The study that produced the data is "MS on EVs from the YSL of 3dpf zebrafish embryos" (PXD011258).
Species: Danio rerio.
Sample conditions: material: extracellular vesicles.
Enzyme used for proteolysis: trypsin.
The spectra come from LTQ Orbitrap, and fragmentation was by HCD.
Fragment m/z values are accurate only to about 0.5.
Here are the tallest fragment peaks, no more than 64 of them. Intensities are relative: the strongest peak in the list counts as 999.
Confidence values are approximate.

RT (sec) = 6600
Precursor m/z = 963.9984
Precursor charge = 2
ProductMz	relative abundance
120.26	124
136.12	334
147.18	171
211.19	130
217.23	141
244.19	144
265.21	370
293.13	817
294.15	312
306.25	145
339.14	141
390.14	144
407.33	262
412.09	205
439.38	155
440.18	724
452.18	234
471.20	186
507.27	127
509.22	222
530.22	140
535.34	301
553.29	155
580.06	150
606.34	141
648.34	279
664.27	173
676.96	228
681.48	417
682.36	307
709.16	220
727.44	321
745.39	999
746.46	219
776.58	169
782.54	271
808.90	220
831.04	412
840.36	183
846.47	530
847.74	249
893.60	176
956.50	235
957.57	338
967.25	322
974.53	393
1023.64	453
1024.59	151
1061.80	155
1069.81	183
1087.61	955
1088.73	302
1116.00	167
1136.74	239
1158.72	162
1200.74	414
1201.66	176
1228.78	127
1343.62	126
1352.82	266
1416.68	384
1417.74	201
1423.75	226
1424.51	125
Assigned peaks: 147.18 = y1, 294.15 = y2, 407.33 = y3, 535.34 = y4, 648.34 = y5, 745.39 = y6, 846.47 = y7, 974.53 = y8, 1087.61 = y9, 1200.74 = y10, 1416.68 = y12, 293.13 = b2, 440.18 = b3, 840.36 = b7, 390.14 = y3-17, 727.44 = y6-18, 956.50 = y8-18, 265.21 = a2, 412.09 = a3, 709.16 = y12^2 or b6-18, 746.46 = y6 iso1, 1088.73 = y9 iso1, 1201.66 = y10 iso1, 1417.74 = y12 iso1
Candidate sequences:
#1 YEFASEILQTPIQLM(ox)K, uncertain, 50%
#2 YEFASEILQTPLQLM(ox)K, uncertain, 50%
Observed mass: 1925.982 Da